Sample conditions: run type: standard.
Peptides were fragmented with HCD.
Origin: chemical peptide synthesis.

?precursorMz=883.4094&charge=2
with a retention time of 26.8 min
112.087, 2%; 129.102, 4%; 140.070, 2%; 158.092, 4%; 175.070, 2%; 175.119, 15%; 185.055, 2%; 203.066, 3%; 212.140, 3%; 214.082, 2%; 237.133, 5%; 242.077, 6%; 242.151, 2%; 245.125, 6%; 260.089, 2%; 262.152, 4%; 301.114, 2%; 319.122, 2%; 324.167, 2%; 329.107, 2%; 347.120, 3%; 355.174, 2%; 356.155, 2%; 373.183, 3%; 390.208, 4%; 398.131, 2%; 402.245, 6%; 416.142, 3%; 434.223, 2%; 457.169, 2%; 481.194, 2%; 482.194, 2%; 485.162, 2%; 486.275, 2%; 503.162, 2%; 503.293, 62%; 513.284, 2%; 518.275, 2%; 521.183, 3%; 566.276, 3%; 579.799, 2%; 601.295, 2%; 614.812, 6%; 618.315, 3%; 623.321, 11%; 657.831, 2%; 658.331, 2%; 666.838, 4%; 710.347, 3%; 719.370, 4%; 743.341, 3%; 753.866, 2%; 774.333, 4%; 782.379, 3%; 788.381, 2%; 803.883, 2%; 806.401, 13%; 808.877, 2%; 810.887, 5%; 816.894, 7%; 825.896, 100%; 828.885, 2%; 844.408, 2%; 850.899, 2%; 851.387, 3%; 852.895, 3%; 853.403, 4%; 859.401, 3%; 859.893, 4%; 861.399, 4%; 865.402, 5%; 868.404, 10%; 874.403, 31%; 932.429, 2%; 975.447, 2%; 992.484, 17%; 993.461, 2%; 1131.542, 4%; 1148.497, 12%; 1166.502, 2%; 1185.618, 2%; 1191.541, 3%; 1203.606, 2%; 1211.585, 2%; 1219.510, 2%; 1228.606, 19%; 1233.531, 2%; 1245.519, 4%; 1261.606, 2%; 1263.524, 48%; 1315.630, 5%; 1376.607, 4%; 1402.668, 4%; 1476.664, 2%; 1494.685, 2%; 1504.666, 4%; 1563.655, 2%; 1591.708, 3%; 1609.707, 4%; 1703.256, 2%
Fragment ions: y1 +R = 175.119 | y2 +S = 262.152 | y3 +Q = 390.208 | y4 +L = 503.293 | y5 +D = 618.315 | y6 +T = 719.370 | y7 +S = 806.401 | y8 +W = 992.484 | y10^2+ +PR = 623.321 | y11^2+ +S = 666.838 | y12^2+ +S = 710.347 | y13^2+ +S = 753.866 | y14^2+ +G = 782.379 | y15^2+ +S = 825.896 | b2 +DS = 203.066 | b3 +G = 260.089 | b4 +S = 347.120 | b6 +SS = 521.183 | b8 +PR = 774.333 | b11 +WST = 1148.497 | b12 +D = 1263.524 | b13 +L = 1376.607 | b14 +Q = 1504.666 | b15 +S = 1591.708 | y1-NH3 = 158.092 | y2-NH3 = 245.125 | y3-NH3 = 373.183 | y5-NH3 = 601.295 | y7-H2O = 788.381 | y8-NH3 = 975.447 | y9-NH3 = 1131.542 | y9-NH3^2+ = 566.276 | y10-NH3 = 1228.606 | y10-NH3^2+ = 614.812 | y11-NH3 = 1315.630 | y11-H2O^2+ = 657.831 | y11-NH3^2+ = 658.331 | y12-NH3 = 1402.668 | y15-H2O^2+ = 816.894 | b2-H2O = 185.055 | b3-H2O = 242.077 | b4-H2O = 329.107 | b5-H2O = 416.142 | b12-H2O = 1245.519 | a2 = 175.070 | a14 = 1476.664 | prec-H2O^2+ = 874.403 | int(LQ) = 242.151 | imm(R-NH3) = 112.087
Top candidate: DSGSSSPRWSTDLQSR
Probability: 99%
Modifications: none | Elemental formula: C71H112N24O29 | Theoretical neutral mass: 1764.8027 Da | Mass error: +0.9 ppm | Explained intensity: 78% | Bond coverage: 14 of 15 | Observed mass: 1764.804 Da